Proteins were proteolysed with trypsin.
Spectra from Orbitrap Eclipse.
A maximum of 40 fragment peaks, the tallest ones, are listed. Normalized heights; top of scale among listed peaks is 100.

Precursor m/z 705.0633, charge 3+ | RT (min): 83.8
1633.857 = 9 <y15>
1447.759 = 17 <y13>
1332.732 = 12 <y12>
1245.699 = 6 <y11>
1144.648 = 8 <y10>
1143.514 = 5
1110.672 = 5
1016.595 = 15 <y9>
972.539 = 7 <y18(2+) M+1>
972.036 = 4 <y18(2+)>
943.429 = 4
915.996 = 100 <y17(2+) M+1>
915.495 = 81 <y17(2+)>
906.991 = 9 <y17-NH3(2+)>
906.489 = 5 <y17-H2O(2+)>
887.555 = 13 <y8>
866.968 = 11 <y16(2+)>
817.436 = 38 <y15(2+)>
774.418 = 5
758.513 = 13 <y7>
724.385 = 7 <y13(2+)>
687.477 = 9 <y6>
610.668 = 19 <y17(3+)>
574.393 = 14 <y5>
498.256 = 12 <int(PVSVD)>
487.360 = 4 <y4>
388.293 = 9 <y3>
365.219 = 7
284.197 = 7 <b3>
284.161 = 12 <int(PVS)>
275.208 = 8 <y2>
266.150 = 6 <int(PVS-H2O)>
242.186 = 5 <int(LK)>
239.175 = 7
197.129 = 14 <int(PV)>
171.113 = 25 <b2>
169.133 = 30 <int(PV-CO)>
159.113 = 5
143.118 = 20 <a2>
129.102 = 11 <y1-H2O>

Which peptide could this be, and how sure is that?
1) VAIPVSVDSTQEEALSVLKK: 99%